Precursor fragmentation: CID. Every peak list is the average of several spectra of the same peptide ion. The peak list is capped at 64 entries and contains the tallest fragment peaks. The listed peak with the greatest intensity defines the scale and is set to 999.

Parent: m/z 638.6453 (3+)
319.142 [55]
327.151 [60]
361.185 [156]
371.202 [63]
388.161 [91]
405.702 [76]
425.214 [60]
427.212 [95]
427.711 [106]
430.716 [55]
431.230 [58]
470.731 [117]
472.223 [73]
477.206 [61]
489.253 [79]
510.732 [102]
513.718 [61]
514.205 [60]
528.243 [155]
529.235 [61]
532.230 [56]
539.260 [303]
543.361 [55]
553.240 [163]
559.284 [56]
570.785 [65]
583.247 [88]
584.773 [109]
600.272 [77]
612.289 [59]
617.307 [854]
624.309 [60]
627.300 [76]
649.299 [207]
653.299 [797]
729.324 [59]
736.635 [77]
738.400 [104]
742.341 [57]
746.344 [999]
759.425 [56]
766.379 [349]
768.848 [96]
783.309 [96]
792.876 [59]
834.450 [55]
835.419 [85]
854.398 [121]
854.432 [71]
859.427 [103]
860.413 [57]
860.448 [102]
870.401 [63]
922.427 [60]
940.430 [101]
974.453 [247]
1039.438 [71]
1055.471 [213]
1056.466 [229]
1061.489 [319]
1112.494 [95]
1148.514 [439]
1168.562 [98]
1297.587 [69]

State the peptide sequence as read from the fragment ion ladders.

The neutral mass of the precursor (m/z 638.6453, 3+) is 1912.914 Da.

For the y series, read from the C-terminus and start from water plus a proton (19.018):
y2 361.185: +342.167 = possibly R + W (order not shown)
y3 489.253: +128.068 = Q
y4 617.307: +128.054 = Q
y5 746.344: +129.037 = E
y6 859.427: +113.083 = L/I
y7 974.453: +115.026 = D
y8 1061.489: +87.036 = S
y9 1148.514: +87.025 = S
Subtracting the last y ion from MH+: 765.41 = a gap that this step does not resolve

Take a proton (1.007) as the start and read the b series from the N-terminus:
b(n) 425.214: +424.207 = a gap that this step does not resolve
b(n) 539.260: +114.046 = N
b(n) 653.299: +114.039 = N
b(n) 766.379: +113.080 = L/I
b(n) 940.430: +174.051 = possibly A + C, or S + S (order not shown)
b(n) 1055.471: +115.041 = D
b(n) 1168.562: +113.091 = L/I
b(n) 1297.587: +129.025 = E

From these steps alone: <424.207>NNLSSDLEQQ<342.167>. Mass does not tell L from I, so L stands for either.

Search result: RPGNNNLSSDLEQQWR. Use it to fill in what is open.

RPGN weighs 424.218, for the gap of 424.207.
WR weighs 342.180, for the gap of 342.167.
Whole peptide: calculated 1912.914 Da, measured 1912.914.

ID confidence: 99%
Explained peaks: 327.15 (b(6)++) | 361.19 (y(2)) | 425.21 (b(4)) | 427.21 (b(8)++) | 470.73 (b(9)++) | 472.22 (y(3)-NH3) | 489.25 (y(3)) | 528.24 (b(10)++) | 539.26 (b(5)) | 584.77 (b(11)++) | 600.27 (y(4)-NH3) | 617.31 (y(4)) | 649.30 (b(12)++) | 653.30 (b(6)) | 729.32 (y(5)-NH3) | 746.34 (y(5)) | 766.38 (b(7)) | 768.85 (b(14)-NH3++) | 835.42 (b(8)-H2O) | 859.43 (y(6)) | 870.40 (b(15)++) | 922.43 (b(9)-H2O) | 940.43 (b(9)) | 974.45 (y(7)) | 1055.47 (b(10)) | 1056.47 (b(10) isotope) | 1061.49 (y(8)) | 1148.51 (y(9)) | 1168.56 (b(11)) | 1297.59 (b(12))